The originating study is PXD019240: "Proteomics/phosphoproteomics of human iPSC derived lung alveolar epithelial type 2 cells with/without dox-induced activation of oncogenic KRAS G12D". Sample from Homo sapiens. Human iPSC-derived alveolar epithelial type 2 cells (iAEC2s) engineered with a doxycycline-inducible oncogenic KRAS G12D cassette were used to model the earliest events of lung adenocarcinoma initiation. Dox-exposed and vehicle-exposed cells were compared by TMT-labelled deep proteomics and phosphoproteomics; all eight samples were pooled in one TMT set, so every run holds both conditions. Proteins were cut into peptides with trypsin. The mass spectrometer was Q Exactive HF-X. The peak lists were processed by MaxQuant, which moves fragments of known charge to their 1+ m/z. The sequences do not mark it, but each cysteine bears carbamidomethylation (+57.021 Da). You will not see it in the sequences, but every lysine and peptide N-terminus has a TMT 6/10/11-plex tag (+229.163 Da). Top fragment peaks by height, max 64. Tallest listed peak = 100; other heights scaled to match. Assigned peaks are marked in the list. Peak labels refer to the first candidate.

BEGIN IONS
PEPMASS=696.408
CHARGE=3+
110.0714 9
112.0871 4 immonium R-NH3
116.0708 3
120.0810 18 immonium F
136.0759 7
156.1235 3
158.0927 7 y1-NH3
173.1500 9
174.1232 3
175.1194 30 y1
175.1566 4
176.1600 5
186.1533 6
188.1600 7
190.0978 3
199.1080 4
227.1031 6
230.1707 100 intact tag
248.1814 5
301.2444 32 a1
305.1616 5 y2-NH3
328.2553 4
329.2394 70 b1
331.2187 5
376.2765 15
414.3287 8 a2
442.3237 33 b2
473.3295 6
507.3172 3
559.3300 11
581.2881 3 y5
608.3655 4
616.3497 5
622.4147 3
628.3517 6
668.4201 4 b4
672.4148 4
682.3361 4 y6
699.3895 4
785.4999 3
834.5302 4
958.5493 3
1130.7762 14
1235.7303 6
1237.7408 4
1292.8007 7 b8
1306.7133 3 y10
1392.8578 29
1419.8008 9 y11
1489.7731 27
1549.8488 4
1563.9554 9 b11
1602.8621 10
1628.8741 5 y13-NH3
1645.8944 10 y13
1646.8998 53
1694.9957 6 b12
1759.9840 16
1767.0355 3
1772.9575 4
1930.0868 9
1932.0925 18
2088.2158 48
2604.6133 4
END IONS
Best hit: VIPELN(-nh3)GKLTGMAFR 70%; or something else 30%
Observed mass: 2086.202 Da